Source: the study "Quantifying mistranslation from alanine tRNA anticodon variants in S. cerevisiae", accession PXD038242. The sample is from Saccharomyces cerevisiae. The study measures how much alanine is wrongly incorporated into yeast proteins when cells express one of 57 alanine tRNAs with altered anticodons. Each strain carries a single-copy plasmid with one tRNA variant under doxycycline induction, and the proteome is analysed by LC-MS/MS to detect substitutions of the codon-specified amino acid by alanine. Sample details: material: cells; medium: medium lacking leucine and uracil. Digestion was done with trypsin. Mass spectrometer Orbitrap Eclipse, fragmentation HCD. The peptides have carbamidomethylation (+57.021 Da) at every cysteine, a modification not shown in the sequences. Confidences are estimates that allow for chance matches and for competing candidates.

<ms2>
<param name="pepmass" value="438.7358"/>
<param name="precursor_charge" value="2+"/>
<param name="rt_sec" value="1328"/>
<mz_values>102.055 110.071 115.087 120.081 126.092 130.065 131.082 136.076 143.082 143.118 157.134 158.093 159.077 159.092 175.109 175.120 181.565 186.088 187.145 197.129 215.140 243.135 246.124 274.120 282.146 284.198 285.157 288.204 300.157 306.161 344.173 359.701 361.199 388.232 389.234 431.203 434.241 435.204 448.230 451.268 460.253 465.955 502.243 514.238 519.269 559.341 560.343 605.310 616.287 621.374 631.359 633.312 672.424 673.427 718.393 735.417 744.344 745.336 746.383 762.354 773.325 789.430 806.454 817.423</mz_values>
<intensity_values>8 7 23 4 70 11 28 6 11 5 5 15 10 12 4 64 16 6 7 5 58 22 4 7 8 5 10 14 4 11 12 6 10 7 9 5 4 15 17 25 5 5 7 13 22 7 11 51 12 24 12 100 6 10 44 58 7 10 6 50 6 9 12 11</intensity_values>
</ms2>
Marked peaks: 175.12: y1; 306.16: y2; 435.20: y3; 605.31: y4; 718.39: y5; 359.70: y5++; 789.43: y6; 159.08: b2; 158.09: y1-NH3; 131.08: a2; 102.06: immonium E; 126.09: immonium K(ac)-NH3; 143.12: immonium K(ac)
Peptide call: SAIK[+42.0106]EMR
Match probability: 99%
Runners-up: nothing close
Modified residues: acetylation on K4
Chemical formula: C36H65N11O12S
Precursor error: +4.1 ppm
Matched intensity: 31%
Bond coverage: 6 of 6
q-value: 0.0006
Source protein: Lethal(2) giant larvae protein homolog SRO7 (SRO7, Q12038)
Residues: 119-125
Order taken from the database: none